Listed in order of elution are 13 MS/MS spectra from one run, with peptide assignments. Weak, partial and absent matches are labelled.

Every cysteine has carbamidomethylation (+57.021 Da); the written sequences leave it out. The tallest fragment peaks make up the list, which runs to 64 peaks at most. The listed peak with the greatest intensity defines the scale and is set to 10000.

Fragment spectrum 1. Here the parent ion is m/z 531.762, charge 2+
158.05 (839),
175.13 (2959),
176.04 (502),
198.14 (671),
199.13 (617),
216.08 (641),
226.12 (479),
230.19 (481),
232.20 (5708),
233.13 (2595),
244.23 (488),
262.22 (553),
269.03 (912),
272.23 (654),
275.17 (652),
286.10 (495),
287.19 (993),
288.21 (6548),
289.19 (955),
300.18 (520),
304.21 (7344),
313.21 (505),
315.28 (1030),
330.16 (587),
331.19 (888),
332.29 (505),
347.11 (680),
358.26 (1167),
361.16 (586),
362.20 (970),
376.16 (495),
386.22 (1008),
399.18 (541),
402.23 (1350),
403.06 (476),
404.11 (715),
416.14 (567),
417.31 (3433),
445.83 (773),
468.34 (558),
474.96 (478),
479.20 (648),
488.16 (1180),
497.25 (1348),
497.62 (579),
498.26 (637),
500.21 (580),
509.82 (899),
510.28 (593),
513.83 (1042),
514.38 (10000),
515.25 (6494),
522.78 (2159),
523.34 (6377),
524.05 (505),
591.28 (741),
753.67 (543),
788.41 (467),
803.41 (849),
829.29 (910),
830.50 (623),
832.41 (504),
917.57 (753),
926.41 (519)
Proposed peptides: unassigned

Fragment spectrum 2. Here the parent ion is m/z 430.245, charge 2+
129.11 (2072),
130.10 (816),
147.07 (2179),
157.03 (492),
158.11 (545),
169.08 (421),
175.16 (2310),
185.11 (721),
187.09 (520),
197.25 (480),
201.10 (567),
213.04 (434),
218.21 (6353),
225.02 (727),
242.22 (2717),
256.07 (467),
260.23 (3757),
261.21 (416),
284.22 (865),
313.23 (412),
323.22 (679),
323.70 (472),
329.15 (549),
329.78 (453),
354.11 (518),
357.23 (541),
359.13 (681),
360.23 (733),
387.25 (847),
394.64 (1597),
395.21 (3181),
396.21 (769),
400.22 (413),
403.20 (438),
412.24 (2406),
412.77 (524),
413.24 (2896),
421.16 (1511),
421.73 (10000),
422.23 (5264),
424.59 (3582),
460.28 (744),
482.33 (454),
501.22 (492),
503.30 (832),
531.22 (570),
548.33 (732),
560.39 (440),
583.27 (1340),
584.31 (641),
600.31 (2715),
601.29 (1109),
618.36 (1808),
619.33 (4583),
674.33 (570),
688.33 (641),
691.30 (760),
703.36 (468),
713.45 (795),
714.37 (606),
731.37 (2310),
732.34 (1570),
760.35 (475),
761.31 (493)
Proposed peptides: {"KIDNEIK": "leaning, 80%"}
Matched peaks: 421.73: parent-18(2+), 422.23: parent-17(2+), 260.23: y_2, 242.22: b_2, 600.31: b_5, 731.37: y_6, 147.07: y_1, 129.11: y_1-18, 618.36: y_5, 583.27: b_5-17, 503.30: y_4, 584.31: b_5-17 isotope, 329.15: a_3, 357.23: b_3

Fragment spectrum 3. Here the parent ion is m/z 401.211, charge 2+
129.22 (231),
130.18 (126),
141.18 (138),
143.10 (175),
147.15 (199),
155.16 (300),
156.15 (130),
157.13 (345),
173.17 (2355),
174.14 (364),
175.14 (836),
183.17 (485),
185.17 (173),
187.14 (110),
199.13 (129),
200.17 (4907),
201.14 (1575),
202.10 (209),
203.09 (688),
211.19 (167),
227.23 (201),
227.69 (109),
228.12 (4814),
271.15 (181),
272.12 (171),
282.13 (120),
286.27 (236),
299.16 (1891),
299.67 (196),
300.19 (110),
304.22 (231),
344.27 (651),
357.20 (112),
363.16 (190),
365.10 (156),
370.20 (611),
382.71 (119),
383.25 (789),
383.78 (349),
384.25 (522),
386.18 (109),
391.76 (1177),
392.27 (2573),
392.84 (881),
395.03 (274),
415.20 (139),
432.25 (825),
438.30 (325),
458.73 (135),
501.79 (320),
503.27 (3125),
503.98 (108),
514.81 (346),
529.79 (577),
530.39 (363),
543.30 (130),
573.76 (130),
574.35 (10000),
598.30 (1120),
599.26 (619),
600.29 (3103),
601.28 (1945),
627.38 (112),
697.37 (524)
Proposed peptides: {"NLAAQER": "fairly confident, 95%"}
Intensity explained: 57%; Bond coverage: 6 of 6; Source protein: Uncharacterized protein (AB1Y20_007492, A0AB34IVK8); Residues whose order the peaks leave open: none
Matched peaks: 574.35: y_5, 200.17: a_2, 228.12: b_2, 503.27: y_4, 392.27: parent-18(2+), 299.16: b_3, 175.14: y_1, 432.25: y_3, 344.27: y_6(2+), 370.20: b_4, 157.13: y_1-18, 304.22: y_2

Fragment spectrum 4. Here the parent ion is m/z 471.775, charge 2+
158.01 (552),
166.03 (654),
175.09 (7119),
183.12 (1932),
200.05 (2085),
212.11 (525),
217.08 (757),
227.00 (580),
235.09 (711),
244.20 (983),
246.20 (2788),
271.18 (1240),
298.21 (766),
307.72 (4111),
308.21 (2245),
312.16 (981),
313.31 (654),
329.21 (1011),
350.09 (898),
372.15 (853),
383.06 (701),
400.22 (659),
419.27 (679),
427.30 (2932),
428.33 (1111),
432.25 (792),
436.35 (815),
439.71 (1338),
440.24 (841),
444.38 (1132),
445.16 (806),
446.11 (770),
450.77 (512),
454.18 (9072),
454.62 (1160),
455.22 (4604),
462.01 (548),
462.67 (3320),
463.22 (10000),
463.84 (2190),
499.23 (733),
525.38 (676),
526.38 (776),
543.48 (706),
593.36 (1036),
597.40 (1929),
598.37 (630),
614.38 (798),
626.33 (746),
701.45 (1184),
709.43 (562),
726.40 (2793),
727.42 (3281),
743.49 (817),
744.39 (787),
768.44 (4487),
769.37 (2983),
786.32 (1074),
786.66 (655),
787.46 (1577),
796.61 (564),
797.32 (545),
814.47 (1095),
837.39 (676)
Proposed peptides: {"RGDVVVAAR": "tentative, 60%", "AQLVERAR": "doubtful, 10%"}
The evidence is split between these peptides.
Matched peaks under the best match: 463.22: parent-18(2+), 175.09: y_1, 768.44: b_8, 307.72: y_6(2+), 246.20: y_2, 597.40: y_6-17, 786.32: y_8, 329.21: b_3, 312.16: b_3-17, 614.38: y_6, 626.33: b_6, 400.22: a_4, 158.01: y_1-17

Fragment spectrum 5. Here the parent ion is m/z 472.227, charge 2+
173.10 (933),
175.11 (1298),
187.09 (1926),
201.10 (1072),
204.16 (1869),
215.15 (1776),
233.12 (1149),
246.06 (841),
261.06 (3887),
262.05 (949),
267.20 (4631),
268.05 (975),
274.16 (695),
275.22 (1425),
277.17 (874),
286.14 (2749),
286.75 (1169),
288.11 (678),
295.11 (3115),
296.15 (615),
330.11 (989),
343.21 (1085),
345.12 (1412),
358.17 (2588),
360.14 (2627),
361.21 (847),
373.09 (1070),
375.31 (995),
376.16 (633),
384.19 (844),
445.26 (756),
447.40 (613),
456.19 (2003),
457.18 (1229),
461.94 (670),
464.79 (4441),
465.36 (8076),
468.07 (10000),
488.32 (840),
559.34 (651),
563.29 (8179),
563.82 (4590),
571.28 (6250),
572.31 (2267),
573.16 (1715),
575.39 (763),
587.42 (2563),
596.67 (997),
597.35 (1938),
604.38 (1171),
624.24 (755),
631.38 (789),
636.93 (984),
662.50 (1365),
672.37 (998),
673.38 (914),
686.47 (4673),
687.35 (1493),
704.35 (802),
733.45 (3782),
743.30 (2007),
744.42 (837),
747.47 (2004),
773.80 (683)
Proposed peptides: no peptide assigned

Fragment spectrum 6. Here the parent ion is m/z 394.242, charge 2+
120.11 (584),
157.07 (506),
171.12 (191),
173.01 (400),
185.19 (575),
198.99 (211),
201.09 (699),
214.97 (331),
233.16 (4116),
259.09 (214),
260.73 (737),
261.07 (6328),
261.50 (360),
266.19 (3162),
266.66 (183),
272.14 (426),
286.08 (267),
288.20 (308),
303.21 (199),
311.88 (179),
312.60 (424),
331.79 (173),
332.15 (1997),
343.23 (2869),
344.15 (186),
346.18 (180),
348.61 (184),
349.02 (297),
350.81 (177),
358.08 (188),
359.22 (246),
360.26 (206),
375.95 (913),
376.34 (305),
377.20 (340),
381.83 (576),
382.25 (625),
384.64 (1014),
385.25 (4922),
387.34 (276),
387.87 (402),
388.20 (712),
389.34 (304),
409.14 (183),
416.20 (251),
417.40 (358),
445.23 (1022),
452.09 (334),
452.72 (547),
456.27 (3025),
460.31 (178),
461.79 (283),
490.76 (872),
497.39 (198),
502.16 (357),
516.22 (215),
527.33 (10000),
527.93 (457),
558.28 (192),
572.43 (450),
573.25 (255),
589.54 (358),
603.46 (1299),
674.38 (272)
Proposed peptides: {"LFAIAPR": "leaning, 80%"}
Matched peaks: 527.33: y_5, 261.07: b_2, 385.25: parent-18(2+), 233.16: a_2, 456.27: y_4, 343.23: y_3, 332.15: b_3, 445.23: b_4, 120.11: F immonium, 157.07: y_1-18, 272.14: y_2, 674.38: y_6, 516.22: b_5

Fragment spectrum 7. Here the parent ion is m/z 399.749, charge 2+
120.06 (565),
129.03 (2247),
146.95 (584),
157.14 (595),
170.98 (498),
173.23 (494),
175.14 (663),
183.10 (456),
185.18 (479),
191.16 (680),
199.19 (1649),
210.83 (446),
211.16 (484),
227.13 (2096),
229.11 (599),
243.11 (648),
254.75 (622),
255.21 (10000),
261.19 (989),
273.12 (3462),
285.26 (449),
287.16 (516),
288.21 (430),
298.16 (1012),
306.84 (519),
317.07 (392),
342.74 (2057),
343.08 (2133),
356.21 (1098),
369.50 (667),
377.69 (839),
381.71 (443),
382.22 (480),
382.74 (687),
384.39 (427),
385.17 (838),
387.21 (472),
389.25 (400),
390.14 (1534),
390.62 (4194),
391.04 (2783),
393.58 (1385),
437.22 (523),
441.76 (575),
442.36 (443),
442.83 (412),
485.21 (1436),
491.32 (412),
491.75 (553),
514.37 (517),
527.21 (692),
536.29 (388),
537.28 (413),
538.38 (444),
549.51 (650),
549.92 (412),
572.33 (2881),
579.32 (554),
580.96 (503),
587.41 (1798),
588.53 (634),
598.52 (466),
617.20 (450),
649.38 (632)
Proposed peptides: {"LLSGRPR": "tentative, 60%"}
Matched peaks: 255.21: b_5-18(2+) or y_2-17, 390.62: parent-18(2+), 572.33: y_5, 227.13: b_2, 199.19: a_2, 485.21: y_4, 527.21: b_5, 175.14: y_1

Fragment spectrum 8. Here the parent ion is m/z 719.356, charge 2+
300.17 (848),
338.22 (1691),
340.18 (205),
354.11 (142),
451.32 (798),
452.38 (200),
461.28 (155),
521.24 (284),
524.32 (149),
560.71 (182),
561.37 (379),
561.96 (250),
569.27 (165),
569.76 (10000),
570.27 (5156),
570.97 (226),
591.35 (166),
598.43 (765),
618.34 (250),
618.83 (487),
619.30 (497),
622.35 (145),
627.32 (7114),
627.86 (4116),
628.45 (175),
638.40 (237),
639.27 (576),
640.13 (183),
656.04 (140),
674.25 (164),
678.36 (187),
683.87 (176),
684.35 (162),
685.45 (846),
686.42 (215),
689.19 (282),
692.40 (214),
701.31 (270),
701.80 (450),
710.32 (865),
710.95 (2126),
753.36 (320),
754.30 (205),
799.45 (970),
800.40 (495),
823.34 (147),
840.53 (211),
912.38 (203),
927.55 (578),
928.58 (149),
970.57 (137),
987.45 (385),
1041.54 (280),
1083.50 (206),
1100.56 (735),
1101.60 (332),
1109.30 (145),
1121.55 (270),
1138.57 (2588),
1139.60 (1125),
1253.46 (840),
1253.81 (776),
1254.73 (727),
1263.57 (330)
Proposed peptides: no confident match

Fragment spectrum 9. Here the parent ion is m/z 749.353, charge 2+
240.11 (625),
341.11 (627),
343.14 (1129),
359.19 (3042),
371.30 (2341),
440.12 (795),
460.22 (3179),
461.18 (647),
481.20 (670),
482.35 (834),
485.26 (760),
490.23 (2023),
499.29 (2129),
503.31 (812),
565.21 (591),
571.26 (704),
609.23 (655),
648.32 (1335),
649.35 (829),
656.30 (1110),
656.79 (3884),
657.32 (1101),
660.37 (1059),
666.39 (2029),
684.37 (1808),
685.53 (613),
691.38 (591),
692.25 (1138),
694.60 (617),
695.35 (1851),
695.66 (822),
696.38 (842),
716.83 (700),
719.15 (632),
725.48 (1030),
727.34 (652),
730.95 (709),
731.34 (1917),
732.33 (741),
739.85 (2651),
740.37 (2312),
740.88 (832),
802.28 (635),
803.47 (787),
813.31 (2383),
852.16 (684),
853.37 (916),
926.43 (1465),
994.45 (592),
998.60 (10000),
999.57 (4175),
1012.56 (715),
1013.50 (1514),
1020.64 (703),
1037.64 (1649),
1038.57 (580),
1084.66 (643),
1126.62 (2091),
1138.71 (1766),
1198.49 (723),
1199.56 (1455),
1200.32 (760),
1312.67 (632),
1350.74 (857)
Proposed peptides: unknown

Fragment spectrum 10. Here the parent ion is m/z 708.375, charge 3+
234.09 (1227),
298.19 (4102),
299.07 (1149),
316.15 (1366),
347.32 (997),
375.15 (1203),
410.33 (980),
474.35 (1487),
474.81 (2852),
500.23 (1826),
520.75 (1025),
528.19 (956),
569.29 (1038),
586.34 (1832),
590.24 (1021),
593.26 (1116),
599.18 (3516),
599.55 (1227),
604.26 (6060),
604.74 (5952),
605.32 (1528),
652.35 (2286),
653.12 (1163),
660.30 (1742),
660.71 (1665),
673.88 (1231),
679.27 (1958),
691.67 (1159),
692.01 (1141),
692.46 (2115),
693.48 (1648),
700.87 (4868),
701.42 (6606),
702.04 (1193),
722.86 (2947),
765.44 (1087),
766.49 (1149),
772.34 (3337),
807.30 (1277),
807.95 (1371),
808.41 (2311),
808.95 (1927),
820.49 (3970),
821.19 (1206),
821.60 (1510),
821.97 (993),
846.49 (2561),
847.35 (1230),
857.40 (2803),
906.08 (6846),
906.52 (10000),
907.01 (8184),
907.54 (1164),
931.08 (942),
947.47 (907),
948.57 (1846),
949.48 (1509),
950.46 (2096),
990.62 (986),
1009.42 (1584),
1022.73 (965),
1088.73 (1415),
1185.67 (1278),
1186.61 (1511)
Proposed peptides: unassigned

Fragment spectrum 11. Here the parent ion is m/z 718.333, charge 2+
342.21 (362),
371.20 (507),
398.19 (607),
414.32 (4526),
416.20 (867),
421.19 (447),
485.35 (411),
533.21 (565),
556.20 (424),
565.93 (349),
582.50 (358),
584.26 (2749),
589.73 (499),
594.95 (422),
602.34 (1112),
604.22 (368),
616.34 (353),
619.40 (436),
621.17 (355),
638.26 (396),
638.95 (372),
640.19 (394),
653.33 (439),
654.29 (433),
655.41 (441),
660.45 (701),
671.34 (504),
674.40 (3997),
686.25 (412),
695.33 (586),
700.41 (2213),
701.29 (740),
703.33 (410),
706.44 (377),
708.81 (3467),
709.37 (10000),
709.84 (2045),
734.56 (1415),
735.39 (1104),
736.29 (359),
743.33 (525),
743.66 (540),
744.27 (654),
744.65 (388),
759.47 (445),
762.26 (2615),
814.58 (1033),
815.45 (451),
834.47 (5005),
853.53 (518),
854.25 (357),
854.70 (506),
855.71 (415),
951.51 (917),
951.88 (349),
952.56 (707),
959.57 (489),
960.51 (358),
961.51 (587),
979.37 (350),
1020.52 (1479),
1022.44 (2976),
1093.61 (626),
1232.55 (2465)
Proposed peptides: unidentified

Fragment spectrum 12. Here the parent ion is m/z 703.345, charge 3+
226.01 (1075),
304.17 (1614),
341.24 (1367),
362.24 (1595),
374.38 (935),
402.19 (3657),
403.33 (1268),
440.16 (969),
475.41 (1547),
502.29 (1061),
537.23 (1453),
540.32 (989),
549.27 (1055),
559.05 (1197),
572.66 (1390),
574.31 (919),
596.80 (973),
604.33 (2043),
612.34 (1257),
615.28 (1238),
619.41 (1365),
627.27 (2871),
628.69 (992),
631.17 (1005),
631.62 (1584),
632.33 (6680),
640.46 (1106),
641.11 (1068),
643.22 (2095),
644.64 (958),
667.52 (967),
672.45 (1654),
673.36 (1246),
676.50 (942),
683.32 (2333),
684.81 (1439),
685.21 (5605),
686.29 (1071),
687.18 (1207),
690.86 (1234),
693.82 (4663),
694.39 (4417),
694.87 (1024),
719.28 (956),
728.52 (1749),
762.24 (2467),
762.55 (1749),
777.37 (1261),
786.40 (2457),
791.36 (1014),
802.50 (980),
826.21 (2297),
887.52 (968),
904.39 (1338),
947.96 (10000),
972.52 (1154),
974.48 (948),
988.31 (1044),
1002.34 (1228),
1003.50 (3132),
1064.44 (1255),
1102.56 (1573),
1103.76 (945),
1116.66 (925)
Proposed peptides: no reliable match

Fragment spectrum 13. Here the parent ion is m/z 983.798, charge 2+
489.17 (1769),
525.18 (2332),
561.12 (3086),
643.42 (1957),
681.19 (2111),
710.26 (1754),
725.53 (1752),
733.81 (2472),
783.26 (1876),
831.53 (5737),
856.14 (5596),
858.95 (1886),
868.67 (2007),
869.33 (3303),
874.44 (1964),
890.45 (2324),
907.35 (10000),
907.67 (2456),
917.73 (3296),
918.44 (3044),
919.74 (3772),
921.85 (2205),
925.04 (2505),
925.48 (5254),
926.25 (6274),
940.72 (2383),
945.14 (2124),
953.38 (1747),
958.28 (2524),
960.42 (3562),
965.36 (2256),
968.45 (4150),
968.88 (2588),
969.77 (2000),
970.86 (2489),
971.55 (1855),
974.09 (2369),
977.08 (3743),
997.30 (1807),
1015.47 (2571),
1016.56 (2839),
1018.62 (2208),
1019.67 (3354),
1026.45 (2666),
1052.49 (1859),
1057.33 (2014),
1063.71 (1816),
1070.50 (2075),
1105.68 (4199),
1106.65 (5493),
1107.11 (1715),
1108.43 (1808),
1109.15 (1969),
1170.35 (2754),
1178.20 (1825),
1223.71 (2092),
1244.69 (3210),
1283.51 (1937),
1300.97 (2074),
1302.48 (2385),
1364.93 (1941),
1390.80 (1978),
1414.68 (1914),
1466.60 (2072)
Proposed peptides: no reliable match

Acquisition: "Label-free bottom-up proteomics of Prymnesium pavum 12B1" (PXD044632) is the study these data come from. The analysed material came from Prymnesium parvum. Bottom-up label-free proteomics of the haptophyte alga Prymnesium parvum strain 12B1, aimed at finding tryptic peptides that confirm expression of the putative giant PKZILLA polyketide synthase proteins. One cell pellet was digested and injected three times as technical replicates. Cleaved with trypsin. Mass spectrometer: Orbitrap Fusion. Fragmentation method: CID. The fragment scans are low resolution (about ±0.5 m/z).